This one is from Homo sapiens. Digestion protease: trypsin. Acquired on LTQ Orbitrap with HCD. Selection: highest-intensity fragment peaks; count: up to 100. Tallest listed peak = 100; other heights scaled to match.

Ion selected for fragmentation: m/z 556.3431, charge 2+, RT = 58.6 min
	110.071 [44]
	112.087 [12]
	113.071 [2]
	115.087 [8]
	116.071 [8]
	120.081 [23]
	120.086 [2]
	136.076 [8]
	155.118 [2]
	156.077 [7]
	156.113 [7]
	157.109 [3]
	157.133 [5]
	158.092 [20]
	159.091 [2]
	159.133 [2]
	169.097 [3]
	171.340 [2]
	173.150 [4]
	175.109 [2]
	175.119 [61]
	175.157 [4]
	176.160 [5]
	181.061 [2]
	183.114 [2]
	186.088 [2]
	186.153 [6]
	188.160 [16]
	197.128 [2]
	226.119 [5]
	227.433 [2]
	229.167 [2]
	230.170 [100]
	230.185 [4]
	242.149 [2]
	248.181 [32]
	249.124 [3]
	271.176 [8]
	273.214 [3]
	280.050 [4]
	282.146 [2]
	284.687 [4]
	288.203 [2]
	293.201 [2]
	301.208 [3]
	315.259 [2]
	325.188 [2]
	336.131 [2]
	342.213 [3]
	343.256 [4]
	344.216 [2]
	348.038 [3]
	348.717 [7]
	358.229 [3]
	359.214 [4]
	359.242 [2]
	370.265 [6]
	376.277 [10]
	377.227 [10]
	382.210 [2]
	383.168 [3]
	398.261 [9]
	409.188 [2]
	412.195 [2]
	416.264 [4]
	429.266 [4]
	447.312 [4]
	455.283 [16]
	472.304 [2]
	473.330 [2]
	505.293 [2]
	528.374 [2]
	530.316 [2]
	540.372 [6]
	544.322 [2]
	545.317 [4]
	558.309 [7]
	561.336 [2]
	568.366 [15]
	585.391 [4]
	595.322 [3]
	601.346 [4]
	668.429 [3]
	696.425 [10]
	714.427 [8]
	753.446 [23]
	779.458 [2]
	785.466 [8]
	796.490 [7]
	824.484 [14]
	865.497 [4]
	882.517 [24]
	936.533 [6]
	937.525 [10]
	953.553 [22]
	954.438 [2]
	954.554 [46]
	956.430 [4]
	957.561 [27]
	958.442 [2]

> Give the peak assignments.
112.087 R-NH3 immonium
157.109 y(1)-H2O
158.092 y(1)-NH3
175.119 y(1)
230.170 tag ion
242.149 int. AGL
271.176 y(2)-NH3
288.203 y(2)
342.213 y(3)-NH3
359.242 y(3)
370.265 a(2)
398.261 b(2)
416.264 y(4)
455.283 b(3)
540.372 a(4)
544.322 y(5)
568.366 b(4)
668.429 a(5)
696.425 b(5)
714.427 y(7)
753.446 b(6)
785.466 y(8)
796.490 a(7)
824.484 b(7)

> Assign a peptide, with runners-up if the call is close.
#1 [TMT6plex]-PAGLQGALR (99%)

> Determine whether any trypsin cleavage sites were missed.
It has none.

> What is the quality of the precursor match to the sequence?
The calculated m/z is 556.3429, so the error is +0.4 ppm.

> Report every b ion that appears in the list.
b2, b3, b4, b5, b6 and b7.

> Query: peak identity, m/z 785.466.
The signal at m/z 785.466 is annotated y(8): the last 8 residues (AGLQGALR), charge 1+.